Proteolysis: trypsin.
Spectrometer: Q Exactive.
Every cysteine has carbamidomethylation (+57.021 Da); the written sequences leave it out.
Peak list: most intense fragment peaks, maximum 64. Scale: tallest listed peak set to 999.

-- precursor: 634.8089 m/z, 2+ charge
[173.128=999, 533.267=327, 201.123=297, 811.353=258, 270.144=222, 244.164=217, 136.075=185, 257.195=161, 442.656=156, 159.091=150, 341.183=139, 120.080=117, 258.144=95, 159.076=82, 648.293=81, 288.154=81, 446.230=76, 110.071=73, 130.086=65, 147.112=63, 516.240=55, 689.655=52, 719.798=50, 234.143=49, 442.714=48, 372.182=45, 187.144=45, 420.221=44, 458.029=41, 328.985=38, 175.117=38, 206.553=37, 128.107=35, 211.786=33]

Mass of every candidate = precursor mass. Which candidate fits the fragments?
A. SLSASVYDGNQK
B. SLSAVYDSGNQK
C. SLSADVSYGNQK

SLSAVYDSGNQK, option B.

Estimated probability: 99%
Assigned peaks: {"y1 +K": 147.112, "y4 +GNQ": 446.230, "y5 +S": 533.267, "y6 +D": 648.293, "y7 +Y": 811.353, "b2 +SL": 201.123, "b3 +S": 288.154, "y1-NH3": 130.086, "y2-NH3": 258.144, "y3-NH3": 372.182, "y5-NH3": 516.240, "b3-H2O": 270.144, "b4-H2O": 341.183, "a2": 173.128, "SA internal": 159.076, "Imm-Y": 136.075}